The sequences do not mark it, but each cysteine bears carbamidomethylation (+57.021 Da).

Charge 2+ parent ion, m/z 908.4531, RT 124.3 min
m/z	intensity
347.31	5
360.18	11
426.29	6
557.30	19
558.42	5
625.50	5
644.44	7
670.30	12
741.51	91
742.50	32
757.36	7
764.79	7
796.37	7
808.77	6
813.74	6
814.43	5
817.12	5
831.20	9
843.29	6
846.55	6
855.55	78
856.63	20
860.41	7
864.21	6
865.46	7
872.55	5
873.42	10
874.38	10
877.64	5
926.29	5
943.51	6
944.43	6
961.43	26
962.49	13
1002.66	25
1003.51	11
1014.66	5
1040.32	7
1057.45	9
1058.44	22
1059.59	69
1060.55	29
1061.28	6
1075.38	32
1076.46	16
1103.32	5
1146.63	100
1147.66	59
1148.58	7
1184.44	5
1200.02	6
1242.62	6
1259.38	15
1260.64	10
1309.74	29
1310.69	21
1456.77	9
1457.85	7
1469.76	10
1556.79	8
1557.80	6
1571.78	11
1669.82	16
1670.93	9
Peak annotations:
m/z 347.31: y3 +SIK
m/z 557.30: y5 +PL
m/z 644.44: y6 +S
m/z 741.51: y7 +P
m/z 855.55: y8 +N
m/z 1002.66: y9 +F
m/z 1059.59: y10 +G
m/z 1146.63: y11 +S
m/z 1309.74: y12 +Y
m/z 1456.77: y13 +F
m/z 1571.78: y14 +D
m/z 360.18: b3 +MLD
m/z 670.30: b5 +FY
m/z 757.36: b6 +S
m/z 814.43: b7 +G
m/z 961.43: b8 +F
m/z 1075.38: b9 +N
m/z 1469.76: b13
m/z 1556.79: b14 +S
m/z 1669.82: b15 +I
m/z 796.37: b7-H2O
m/z 943.51: b8-H2O
m/z 1057.45: b9-H2O
m/z 1058.44: b9-NH3
m/z 1242.62: b11-NH3
m/z 558.42: y5 iso1
m/z 742.50: y7 iso1
m/z 856.63: y8 iso1
m/z 962.49: b8 iso1
m/z 1003.51: y9 iso1
m/z 1060.55: y10 iso1
m/z 1076.46: b9 iso1
m/z 1147.66: y11 iso1
m/z 1310.69: y12 iso1
m/z 1457.85: y13 iso1
m/z 1557.80: b14 iso1
m/z 1670.93: b15 iso1
Match: MLDFYSGFNPSPLSIK [firm, 99%]
Elemental formula: C85H126N18O24S | Calculated mass: 1814.8913 Da | Share of listed intensity explained: 82% | Bond coverage: 13 of 15 | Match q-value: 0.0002 | Species: Drosophila melanogaster | Residues whose order the peaks leave open: M1-L2, P12-L13

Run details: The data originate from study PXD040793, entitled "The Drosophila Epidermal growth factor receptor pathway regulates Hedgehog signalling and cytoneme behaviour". Origin (species): Drosophila melanogaster. Sample conditions: material: whole larvae; genotype: act-Gal4, Gal80ts > UAS-Ihog-RFP; treatment: RFP-Trap pull-down of Ihog-RFP; time: 18 h transgene expression; extract: RFP-Trap immunoprecipitate. Digestion protease: trypsin. Fragmentation by CID; spectra measured on LTQ Orbitrap Velos. Expect fragment mass errors of up to 0.5 m/z.